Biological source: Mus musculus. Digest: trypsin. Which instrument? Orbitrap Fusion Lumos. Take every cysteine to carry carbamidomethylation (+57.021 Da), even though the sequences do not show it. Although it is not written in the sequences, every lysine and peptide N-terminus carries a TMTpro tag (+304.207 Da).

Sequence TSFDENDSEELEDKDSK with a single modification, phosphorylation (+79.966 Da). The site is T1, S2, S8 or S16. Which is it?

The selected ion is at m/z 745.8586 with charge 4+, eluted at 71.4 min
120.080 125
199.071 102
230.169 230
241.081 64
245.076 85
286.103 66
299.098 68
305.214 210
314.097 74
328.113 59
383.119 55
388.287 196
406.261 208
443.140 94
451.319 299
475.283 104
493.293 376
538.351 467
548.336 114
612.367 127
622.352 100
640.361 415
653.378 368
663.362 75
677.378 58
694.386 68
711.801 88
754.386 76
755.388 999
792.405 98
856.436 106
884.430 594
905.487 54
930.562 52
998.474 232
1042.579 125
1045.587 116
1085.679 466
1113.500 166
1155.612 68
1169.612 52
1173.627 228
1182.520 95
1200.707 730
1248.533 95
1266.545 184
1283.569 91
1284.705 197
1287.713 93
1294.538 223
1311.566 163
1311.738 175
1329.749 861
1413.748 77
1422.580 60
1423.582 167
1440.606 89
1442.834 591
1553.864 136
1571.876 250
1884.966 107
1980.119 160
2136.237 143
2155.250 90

The peptide is TSFDENDS[Phospho]EELEDKDSK; the site is S8. Agreement with b3 at 640.361, b4 at 755.388 and b5 at 884.430 is found for S8 but not for S2. b3 at 640.361, b4 at 755.388 and b5 at 884.430: consistent with S8, not with T1. Looking at y5 at 1200.707, y6 at 1329.749 and y7 at 1442.834, the match is with S8, not with S16.

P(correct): 99%
Peak annotations: 120.080 (Imm-F), 245.076 (internal-DE), 305.214 (tag ion), 406.261 (b1), 451.319 (y1), 475.283 (b2-H2O), 493.293 (b2), 538.351 (y2), 548.336 (internal-DK), 612.367 (a3), 622.352 (b3-H2O), 640.361 (b3), 653.378 (y3), 663.362 (internal-DKD), 677.378 (internal-EDK), 755.388 (b4), 792.405 (internal-EDKD), 856.436 (a5), 884.430 (b5), 998.474 (b6), 1085.679 (y4), 1113.500 (b7), 1182.520 (b8-H3PO4), 1200.707 (y5), 1311.566 (b9-H3PO4), 1311.738 (y6-H2O), 1329.749 (y6), 1440.606 (b10-H3PO4), 1442.834 (y7), 1553.864 (y8-H2O), 1571.876 (y8), 1884.966 (y11-H3PO4)